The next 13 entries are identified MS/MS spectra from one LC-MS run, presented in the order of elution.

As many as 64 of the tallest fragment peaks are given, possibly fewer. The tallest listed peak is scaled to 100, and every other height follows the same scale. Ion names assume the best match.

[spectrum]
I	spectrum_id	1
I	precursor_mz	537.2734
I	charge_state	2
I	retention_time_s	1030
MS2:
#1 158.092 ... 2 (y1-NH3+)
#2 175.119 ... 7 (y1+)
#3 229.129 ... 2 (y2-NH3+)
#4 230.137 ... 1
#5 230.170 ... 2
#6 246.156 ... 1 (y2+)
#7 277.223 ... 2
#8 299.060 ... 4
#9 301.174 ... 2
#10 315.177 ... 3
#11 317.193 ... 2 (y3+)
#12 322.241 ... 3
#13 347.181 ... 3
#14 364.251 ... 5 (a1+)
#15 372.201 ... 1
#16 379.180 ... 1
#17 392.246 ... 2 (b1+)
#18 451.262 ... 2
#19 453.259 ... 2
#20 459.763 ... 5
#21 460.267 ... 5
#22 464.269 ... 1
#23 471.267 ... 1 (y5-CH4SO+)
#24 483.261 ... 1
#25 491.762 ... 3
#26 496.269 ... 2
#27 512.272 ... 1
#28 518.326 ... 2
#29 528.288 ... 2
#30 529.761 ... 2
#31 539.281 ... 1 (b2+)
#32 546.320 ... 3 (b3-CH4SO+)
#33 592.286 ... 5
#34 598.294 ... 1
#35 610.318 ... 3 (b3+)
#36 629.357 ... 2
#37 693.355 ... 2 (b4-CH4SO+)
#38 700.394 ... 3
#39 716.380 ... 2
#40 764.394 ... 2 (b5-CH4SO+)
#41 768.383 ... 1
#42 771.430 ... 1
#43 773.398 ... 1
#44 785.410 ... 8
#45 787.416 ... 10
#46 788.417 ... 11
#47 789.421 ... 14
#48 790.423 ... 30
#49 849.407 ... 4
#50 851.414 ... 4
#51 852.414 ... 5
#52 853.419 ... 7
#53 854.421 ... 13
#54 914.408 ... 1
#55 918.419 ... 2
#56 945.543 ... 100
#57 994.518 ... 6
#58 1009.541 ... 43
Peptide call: (tmtpro)-SM(ox)AM(ox)AAR [fairly high]
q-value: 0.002

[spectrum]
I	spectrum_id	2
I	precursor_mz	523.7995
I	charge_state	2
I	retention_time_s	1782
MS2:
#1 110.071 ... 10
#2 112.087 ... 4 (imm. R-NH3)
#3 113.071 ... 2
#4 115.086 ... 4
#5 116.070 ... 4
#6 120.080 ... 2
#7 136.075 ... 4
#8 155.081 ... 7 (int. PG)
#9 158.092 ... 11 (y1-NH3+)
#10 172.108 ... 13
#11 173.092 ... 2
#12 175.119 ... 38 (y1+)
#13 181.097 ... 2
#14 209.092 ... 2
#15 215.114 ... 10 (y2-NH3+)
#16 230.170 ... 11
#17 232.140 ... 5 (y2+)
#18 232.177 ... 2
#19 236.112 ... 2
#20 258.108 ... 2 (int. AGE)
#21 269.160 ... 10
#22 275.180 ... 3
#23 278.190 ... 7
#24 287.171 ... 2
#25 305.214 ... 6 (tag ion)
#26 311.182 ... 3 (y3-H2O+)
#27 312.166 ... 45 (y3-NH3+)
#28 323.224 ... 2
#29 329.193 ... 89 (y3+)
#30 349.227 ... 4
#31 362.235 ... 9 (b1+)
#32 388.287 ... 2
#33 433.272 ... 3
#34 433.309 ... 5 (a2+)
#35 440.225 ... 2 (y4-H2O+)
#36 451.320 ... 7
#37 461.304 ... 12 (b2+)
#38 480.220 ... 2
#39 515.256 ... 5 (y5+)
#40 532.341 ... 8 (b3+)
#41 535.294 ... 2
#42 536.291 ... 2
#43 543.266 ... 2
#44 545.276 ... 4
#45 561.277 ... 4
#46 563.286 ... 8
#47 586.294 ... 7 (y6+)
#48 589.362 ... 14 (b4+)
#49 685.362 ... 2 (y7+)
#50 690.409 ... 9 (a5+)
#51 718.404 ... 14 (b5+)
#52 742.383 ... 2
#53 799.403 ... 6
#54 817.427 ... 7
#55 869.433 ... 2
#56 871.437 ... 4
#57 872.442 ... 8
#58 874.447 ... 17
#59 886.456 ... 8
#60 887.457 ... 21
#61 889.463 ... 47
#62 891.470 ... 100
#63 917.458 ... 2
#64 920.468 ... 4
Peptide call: (tmtpro)-GVAGEPGR [high]
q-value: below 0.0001

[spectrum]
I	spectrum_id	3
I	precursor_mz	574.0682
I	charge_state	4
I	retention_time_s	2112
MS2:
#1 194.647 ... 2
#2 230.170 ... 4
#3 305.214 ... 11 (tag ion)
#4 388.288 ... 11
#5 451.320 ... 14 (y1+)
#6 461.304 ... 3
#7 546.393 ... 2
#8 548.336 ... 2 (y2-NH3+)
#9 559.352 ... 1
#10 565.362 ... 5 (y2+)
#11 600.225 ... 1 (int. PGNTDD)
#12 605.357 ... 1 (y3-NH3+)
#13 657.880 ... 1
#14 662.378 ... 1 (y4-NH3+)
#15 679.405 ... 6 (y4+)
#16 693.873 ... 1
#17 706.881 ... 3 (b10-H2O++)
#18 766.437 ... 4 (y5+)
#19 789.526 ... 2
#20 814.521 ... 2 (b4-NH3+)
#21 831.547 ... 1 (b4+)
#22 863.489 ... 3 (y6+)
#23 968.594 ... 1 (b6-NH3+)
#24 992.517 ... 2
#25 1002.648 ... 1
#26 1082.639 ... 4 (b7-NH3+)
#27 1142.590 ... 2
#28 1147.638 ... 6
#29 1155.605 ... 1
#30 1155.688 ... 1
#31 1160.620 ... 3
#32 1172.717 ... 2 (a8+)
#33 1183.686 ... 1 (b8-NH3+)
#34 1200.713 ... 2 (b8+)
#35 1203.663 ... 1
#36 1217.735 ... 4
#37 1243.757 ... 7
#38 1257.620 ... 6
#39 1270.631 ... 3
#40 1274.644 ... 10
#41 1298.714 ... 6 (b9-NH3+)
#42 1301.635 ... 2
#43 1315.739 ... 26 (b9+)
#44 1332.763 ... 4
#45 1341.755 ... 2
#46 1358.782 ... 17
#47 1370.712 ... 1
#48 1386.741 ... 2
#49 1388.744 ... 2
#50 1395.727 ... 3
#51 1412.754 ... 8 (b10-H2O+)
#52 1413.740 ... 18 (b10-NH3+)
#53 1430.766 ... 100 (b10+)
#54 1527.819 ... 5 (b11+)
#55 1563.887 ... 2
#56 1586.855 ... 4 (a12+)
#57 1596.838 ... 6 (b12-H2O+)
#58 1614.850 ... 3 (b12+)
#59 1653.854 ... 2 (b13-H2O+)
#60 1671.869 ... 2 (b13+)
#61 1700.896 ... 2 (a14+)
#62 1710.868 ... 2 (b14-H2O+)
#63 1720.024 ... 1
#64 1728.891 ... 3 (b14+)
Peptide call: (tmtpro)-RITRPGNTDDPSGGNK(tmtpro) [high]
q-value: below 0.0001

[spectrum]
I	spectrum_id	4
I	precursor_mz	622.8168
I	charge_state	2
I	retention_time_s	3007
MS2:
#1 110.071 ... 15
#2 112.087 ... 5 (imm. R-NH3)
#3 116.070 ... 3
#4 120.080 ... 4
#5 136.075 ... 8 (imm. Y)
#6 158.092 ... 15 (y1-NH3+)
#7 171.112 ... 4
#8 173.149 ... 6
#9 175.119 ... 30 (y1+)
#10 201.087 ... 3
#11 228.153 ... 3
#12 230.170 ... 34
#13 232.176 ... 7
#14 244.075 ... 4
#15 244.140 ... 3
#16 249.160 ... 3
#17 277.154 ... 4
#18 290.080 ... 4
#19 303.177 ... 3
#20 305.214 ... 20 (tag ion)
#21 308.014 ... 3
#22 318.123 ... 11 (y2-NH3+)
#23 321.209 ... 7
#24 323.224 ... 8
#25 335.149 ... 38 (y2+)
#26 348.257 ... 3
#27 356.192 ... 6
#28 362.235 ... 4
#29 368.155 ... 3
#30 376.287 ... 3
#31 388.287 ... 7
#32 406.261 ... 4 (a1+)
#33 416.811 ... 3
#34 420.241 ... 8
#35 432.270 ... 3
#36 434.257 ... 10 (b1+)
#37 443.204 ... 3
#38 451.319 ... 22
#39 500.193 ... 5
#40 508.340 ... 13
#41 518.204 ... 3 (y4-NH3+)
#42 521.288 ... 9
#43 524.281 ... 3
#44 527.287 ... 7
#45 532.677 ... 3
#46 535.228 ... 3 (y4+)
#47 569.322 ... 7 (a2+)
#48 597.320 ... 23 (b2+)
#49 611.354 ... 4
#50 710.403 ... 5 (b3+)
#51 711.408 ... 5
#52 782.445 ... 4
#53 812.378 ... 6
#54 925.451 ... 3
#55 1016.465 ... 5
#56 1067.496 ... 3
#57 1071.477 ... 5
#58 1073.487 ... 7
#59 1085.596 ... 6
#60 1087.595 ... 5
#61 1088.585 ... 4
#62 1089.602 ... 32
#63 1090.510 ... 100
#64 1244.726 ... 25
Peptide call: (tmtpro)-EYLAEC(cam)R [fairly high]
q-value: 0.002

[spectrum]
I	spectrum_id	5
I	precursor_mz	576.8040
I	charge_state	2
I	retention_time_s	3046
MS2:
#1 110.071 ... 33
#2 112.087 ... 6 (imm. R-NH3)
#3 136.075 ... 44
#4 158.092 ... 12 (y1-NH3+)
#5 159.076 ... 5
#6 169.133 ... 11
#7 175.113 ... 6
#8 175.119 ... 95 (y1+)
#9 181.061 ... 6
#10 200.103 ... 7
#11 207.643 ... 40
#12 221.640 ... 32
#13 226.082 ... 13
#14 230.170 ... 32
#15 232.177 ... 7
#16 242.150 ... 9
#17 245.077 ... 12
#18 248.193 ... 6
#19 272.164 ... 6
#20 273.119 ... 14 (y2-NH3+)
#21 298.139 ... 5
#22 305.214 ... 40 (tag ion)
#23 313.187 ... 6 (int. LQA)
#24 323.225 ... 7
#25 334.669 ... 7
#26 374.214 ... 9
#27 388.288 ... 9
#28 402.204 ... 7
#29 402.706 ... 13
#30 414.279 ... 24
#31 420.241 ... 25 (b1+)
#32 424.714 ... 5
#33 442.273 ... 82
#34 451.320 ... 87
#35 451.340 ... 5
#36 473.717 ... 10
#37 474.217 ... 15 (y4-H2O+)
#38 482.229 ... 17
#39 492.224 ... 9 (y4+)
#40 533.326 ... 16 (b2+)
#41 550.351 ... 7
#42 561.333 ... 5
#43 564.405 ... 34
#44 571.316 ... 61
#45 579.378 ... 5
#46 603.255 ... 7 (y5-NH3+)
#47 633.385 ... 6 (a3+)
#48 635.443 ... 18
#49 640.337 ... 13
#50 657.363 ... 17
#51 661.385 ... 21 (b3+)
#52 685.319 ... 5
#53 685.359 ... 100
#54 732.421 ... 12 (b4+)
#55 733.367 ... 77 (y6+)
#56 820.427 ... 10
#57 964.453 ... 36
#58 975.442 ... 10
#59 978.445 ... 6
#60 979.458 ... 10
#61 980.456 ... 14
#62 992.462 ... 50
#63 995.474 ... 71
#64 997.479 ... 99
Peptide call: (tmtpro)-DLQAMDR [fairly high]
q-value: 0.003

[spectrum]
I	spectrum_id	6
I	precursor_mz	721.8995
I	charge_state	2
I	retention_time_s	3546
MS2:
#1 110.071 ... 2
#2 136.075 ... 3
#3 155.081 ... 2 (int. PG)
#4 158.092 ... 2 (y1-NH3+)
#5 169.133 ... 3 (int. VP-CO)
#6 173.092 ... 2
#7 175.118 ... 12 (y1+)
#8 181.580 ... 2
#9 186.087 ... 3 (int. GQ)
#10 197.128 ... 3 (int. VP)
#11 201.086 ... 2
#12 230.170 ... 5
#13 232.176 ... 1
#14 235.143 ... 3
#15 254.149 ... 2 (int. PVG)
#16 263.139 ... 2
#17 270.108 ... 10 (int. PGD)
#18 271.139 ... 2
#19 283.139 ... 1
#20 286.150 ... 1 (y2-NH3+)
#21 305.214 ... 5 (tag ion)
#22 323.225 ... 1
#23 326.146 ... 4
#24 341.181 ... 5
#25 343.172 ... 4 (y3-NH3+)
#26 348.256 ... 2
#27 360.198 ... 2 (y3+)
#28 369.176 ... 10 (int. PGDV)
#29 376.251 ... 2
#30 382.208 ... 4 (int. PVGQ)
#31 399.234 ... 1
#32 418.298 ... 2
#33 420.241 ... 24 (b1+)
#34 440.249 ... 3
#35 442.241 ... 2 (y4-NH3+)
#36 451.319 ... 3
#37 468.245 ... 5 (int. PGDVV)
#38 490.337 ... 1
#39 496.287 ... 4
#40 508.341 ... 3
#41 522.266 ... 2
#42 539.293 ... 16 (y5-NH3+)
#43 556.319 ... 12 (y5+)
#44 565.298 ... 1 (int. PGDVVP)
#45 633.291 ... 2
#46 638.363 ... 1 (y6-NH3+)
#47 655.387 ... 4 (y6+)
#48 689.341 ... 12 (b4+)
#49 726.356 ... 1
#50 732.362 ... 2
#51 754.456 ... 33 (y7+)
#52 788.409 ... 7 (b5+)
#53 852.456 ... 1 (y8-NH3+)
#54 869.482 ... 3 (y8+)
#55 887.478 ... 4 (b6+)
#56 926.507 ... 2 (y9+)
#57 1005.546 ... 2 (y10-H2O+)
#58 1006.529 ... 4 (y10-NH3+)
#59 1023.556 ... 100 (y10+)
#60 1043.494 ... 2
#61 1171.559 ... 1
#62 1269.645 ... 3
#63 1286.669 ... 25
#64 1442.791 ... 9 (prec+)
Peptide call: (tmtpro)-DPGDVVPVGQR [high]
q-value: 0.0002

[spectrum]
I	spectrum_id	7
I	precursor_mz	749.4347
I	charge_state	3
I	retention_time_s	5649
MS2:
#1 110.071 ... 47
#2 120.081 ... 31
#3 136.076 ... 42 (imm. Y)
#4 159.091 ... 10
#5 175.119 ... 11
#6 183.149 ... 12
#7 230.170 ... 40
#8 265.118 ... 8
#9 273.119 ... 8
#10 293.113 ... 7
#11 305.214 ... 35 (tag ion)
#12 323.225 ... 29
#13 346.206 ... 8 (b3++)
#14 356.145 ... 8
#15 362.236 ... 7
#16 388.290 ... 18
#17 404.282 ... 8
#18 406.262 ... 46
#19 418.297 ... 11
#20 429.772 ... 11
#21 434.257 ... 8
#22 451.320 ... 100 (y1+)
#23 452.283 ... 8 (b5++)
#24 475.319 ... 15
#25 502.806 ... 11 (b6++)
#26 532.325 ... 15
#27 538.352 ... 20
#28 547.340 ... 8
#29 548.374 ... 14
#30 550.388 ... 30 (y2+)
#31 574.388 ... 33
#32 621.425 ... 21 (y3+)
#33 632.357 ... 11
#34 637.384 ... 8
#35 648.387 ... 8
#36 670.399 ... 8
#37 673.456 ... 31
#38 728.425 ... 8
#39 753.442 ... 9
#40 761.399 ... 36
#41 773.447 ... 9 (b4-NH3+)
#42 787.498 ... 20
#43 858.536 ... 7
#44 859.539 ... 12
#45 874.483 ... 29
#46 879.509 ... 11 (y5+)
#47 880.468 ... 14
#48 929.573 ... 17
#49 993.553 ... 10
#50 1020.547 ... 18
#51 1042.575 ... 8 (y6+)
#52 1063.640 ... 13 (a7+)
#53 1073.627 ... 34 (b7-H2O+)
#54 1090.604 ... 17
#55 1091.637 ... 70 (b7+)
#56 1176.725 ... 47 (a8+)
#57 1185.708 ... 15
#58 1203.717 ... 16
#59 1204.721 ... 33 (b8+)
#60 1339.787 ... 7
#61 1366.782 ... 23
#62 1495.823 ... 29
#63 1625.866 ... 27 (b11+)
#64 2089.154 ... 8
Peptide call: (tmtpro)-RTEVLTSLYEEAVK(tmtpro) [high]
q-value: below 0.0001
Likely co-fragmented peptide: (tmtpro)-AVVVNAAQLASYSQSK(tmtpro) (3+, m/z 748.77): 475.319 -> b2+; 538.352 -> y2+; 574.388 -> b3+; 673.456 -> b4+; 753.442 -> y4+; 787.498 -> b5+; 858.536 -> b6+; 929.573 -> b7+

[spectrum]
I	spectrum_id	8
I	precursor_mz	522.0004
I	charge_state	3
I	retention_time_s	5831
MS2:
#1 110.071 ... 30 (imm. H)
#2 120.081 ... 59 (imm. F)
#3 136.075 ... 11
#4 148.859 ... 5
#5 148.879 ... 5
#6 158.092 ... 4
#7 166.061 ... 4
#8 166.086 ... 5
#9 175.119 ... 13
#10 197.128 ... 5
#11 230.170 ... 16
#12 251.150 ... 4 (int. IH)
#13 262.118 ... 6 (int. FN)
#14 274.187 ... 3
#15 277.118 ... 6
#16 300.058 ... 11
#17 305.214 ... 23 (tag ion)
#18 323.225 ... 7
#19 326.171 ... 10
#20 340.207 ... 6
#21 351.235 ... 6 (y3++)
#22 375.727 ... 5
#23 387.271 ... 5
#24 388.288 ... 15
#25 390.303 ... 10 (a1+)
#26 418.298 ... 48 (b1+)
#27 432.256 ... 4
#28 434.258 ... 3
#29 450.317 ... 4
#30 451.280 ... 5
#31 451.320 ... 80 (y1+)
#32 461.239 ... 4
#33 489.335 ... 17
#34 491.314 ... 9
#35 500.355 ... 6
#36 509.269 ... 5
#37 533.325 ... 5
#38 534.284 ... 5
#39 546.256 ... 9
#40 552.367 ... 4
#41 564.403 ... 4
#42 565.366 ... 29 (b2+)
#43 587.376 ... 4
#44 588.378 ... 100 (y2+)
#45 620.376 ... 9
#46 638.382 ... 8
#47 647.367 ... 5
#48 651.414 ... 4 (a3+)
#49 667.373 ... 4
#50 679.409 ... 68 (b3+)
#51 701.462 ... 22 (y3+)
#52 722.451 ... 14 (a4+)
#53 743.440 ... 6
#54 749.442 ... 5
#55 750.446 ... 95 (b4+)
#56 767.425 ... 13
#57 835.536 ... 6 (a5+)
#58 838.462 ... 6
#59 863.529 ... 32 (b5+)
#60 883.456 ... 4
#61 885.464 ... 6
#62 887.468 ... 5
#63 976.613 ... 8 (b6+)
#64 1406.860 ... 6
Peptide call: (tmtpro)-LFNAIIHK(tmtpro) [high]
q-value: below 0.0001

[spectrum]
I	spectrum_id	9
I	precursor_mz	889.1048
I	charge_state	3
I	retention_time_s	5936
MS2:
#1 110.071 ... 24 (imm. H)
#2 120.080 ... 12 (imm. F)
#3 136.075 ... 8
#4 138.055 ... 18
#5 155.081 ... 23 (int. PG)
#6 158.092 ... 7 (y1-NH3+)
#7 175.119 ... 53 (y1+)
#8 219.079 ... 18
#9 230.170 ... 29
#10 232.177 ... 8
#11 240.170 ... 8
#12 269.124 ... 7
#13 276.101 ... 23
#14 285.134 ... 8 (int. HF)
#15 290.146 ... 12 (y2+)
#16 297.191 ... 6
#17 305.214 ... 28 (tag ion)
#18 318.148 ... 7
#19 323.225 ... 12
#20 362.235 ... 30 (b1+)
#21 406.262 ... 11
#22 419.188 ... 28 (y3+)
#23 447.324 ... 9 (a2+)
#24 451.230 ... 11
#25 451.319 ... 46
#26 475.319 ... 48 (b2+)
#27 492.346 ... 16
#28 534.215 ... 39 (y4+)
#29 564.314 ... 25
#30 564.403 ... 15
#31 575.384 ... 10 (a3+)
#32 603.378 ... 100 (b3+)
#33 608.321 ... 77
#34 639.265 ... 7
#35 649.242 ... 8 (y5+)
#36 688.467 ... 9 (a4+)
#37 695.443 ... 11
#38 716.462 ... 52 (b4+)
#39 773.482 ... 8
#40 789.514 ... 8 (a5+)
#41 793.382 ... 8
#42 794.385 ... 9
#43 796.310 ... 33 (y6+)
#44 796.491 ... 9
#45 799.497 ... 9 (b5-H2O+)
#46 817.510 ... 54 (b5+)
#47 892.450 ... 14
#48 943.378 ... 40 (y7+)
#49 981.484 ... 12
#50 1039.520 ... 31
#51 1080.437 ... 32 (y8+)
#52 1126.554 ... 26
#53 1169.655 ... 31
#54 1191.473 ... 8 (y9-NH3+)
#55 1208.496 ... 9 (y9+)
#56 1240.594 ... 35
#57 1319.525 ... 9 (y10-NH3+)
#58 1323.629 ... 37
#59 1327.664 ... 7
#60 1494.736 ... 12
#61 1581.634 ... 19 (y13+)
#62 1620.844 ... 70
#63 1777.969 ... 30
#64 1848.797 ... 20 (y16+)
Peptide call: (tmtpro)-GLQLTPGIGGMQQHFFDDEDR [high]
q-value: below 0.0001

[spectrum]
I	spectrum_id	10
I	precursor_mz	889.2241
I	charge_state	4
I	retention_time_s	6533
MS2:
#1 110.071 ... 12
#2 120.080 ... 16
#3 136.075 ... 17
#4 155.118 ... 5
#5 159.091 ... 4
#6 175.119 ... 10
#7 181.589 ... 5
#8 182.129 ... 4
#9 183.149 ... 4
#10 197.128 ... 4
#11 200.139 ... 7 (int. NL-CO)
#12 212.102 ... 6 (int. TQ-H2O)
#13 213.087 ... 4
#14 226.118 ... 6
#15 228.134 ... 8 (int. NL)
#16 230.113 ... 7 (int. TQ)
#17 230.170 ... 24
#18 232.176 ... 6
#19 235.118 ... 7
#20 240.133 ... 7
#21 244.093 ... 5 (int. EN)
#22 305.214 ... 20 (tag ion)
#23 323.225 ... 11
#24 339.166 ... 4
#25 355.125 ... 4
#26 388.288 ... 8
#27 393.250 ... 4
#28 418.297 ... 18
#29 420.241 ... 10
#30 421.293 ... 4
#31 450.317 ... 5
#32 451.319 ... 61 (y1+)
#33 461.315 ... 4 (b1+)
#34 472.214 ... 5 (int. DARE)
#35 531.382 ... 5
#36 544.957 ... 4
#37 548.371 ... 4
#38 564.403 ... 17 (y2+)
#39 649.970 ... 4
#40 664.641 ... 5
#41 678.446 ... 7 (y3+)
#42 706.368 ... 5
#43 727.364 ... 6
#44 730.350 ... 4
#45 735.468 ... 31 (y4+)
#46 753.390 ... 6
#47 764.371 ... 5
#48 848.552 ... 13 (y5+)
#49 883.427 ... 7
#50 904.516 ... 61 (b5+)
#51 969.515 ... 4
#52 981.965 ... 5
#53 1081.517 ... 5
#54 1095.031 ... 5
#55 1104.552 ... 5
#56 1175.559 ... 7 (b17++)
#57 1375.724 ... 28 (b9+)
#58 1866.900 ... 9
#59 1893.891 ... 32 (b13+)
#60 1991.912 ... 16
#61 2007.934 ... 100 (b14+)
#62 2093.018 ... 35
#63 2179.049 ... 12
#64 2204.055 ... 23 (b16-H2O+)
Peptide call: (tmtpro)-RITNDAREDEMEENLTQVGSILGNLK(tmtpro) [fairly high]
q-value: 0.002

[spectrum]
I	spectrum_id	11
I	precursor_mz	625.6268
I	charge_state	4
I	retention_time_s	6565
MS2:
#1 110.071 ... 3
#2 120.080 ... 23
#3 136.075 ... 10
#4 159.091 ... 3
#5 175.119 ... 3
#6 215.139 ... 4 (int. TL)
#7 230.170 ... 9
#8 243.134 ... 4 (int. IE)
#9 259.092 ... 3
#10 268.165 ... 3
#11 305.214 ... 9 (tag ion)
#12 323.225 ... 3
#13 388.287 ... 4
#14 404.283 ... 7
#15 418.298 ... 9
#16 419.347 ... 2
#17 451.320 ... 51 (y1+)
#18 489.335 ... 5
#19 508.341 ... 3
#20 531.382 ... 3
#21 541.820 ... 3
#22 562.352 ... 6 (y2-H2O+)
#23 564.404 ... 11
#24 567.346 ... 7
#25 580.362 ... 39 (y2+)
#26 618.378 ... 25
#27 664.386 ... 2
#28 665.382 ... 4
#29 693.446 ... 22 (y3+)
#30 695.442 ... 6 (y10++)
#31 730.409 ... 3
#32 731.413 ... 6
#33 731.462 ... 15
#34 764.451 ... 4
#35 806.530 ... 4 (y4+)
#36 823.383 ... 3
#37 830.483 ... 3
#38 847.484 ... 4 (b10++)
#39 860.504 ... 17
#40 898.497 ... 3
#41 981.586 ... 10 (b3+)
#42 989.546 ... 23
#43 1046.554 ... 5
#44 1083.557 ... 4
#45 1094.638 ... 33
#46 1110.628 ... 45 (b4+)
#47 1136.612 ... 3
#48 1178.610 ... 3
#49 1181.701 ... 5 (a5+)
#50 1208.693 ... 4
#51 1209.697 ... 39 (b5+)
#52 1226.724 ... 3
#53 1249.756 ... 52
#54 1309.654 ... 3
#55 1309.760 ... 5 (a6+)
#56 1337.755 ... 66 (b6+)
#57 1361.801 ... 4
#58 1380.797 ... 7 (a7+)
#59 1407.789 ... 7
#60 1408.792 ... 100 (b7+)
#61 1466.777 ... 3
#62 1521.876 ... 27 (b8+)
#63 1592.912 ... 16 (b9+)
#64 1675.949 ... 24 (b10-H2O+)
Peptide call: (tmtpro)-K(tmtpro)EDEVQAIATLIEK(tmtpro) [high]
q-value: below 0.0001

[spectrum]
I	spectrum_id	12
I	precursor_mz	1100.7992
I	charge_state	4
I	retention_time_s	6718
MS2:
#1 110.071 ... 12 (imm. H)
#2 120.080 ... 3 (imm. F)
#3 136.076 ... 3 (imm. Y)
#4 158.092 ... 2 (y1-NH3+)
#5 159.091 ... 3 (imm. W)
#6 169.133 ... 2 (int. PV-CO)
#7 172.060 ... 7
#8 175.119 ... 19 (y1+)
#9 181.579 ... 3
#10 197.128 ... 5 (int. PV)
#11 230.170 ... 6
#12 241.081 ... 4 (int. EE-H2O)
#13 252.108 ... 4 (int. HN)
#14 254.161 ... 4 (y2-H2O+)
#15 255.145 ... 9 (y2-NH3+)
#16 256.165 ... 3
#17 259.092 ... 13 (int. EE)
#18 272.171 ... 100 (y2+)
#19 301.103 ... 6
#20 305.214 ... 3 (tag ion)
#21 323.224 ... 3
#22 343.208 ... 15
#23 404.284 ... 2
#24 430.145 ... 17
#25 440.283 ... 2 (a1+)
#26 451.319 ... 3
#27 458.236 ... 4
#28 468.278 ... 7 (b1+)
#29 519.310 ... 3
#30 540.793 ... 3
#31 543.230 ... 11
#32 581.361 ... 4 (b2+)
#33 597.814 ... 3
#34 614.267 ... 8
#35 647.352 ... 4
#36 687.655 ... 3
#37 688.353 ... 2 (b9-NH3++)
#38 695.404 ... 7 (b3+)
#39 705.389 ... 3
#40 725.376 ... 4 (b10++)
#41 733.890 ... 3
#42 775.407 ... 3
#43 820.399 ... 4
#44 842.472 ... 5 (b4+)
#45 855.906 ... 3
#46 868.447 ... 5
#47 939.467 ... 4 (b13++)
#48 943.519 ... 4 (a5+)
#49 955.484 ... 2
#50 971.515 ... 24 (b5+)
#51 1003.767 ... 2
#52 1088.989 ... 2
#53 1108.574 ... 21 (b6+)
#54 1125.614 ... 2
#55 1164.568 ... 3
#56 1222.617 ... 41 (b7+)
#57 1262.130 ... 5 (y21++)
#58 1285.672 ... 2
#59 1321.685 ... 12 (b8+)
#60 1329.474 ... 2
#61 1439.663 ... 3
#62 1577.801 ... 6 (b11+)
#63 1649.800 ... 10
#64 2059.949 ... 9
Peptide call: (tmtpro)-YINFEHNVAGQWNPVFMQPLPEEEIVIRDDQDPR [fairly high]
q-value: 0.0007

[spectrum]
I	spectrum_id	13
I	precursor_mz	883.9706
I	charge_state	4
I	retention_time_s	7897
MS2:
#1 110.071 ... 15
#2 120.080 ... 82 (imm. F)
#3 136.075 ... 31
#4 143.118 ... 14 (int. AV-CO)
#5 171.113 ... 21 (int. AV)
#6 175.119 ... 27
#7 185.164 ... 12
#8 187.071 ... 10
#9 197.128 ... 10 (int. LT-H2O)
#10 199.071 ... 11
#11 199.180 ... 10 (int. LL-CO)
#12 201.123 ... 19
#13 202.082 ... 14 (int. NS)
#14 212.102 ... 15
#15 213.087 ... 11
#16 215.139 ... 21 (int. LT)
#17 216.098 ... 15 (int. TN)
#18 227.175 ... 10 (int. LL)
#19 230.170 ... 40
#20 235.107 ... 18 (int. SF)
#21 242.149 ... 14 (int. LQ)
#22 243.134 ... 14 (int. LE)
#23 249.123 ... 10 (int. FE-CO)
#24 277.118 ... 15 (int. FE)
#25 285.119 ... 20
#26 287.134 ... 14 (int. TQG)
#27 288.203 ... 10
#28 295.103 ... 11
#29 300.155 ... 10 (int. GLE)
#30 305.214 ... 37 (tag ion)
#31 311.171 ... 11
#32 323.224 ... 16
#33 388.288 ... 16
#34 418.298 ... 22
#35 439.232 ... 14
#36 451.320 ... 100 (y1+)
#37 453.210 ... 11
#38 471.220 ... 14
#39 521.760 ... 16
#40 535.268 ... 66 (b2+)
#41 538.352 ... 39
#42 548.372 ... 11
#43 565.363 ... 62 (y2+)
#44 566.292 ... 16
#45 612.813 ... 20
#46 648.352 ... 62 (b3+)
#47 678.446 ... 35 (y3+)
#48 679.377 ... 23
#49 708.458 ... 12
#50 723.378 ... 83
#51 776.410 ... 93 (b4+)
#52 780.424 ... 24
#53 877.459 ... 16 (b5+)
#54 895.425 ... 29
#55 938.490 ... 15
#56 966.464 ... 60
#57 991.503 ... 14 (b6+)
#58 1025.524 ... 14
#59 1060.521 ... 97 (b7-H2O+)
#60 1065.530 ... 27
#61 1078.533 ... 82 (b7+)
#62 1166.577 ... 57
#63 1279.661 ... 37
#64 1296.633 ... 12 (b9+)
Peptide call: (tmtpro)-DDLQTNSFAVLLTQGLESNDFEILNK(tmtpro) [fairly high]
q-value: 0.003

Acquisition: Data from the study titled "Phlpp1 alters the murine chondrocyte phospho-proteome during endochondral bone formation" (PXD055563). Species: Mus musculus. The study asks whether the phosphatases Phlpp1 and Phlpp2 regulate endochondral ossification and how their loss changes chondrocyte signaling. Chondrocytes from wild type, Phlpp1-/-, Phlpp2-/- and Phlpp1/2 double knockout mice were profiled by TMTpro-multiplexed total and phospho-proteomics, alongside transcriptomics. Digestion enzyme: trypsin. The instrument used was Orbitrap Fusion Lumos.